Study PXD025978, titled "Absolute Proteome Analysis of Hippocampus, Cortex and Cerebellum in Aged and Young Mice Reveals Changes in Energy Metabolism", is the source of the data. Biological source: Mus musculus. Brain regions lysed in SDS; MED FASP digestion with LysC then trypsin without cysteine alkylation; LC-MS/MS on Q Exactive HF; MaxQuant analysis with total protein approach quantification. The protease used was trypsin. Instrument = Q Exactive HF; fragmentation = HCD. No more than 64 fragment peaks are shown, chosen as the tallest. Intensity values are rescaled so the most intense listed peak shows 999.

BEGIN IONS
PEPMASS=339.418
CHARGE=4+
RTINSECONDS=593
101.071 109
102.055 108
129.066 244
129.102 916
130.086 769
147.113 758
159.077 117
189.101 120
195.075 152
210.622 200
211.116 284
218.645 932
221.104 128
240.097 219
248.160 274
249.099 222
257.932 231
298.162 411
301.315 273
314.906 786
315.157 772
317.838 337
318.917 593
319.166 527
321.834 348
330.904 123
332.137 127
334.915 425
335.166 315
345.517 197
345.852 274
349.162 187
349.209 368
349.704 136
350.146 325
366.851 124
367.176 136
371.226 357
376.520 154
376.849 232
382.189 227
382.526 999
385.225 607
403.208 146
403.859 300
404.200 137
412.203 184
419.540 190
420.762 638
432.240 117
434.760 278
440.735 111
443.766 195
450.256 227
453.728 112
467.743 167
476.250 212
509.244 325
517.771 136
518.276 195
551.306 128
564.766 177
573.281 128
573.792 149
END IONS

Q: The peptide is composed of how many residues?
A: 10 residues.

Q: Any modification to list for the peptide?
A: Yes. Modification(s): oxidation on M3.

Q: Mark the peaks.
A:
y1-H2O: 129.10
y1-NH3: 130.09
y1: 147.11
prec-H2O(4+): 334.92
y4(2+): 298.16
y7(3+): 317.84
prec-NH3(4+): 335.17
b2-NH3: 240.10
y7(2+): 476.25
y7-NH3(2+): 467.74
y8(3+): 366.85
y6(2+): 440.74
a1: 101.07
immonium E: 102.06

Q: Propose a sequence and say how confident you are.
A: QQM(+15.99)AREYREK
Reliability: fairly confident